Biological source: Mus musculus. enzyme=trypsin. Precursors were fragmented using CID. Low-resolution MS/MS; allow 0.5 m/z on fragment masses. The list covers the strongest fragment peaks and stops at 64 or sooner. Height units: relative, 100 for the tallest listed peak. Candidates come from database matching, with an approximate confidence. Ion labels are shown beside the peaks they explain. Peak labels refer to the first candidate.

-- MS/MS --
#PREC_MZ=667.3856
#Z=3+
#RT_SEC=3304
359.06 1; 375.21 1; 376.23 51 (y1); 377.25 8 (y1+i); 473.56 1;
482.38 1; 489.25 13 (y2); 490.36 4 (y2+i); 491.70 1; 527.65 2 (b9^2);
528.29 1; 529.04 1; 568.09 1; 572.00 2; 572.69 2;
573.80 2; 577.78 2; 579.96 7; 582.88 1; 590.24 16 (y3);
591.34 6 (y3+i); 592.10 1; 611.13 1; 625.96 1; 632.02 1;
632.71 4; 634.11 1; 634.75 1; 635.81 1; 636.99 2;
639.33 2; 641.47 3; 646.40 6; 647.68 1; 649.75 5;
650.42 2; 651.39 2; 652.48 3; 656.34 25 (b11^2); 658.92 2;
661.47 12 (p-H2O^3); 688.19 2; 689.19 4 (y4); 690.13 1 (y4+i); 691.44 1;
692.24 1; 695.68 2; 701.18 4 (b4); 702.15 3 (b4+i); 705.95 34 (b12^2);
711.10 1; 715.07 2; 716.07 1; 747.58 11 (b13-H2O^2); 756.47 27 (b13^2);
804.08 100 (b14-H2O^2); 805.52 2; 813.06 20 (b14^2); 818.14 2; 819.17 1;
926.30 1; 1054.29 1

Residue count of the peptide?
Residues: 15.

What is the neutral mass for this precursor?
The expression (m/z − 1.00728) × 3 evaluates to 1999.135 Da.

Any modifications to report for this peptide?
Yes; a TMT 6/10/11-plex tag on the N-terminus and a TMT 6/10/11-plex tag on K15.

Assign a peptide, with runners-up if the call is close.
[TMT6plex]-TLQEPGAGAQEVTLK[TMT6plex] (confident)

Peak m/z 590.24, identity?
The peak at m/z 590.24 is y3: the last 3 residues (TLK), charge 1+.

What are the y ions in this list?
y1, y2, y3 and y4.

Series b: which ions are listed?
b4, b9, b11, b12, b13 and b14.